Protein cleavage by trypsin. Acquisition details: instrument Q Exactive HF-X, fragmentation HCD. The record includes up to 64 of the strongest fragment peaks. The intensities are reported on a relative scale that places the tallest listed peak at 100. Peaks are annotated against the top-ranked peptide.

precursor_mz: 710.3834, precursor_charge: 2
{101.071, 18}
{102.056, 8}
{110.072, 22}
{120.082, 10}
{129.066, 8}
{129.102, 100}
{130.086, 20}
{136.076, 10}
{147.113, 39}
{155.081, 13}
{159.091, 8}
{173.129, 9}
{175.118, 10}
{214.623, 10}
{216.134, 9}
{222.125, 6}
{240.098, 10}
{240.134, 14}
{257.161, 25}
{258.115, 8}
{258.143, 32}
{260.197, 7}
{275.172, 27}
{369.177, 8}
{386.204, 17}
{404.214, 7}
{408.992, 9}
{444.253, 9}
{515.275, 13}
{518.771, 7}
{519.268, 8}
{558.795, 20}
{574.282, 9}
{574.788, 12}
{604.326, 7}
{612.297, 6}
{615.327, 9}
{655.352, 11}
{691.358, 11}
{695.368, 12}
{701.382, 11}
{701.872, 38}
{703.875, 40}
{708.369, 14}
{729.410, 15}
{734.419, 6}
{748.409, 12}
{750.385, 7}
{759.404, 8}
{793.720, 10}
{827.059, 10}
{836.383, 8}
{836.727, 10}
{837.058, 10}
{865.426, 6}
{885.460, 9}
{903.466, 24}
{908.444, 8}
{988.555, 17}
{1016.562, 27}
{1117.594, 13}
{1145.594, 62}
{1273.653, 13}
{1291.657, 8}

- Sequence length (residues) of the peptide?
  12 amino acid residues.

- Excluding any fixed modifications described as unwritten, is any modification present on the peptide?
  No, none.

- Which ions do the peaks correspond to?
  101.071 (imm(Q)) | 102.056 (imm(E)) | 129.102 (y1-H2O) | 130.086 (y1-NH3) | 147.113 (y1) | 159.091 (imm(W)) | 257.161 (y2-H2O) | 258.143 (y2-NH3) | 275.172 (y2) | 386.204 (y3-H2O) | 404.214 (y3) | 604.326 (y5) | 691.358 (y6) | 701.382 (parent-H2O++) | 701.872 (parent-NH3++) | 729.410 (b6) | 885.460 (b8-H2O) | 903.466 (b8) | 988.555 (a9) | 1016.562 (b9) | 1117.594 (a10) | 1145.594 (b10) | 1273.653 (b11)

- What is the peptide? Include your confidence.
  SSWRVISSIEQK [confident, 99%]

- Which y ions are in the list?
  y1, y2, y3, y5 and y6.

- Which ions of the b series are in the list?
  b6, b8, b9, b10 and b11.

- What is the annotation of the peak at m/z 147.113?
  The identity of the m/z 147.113 peak is y1: the last residue (K), charge 1+.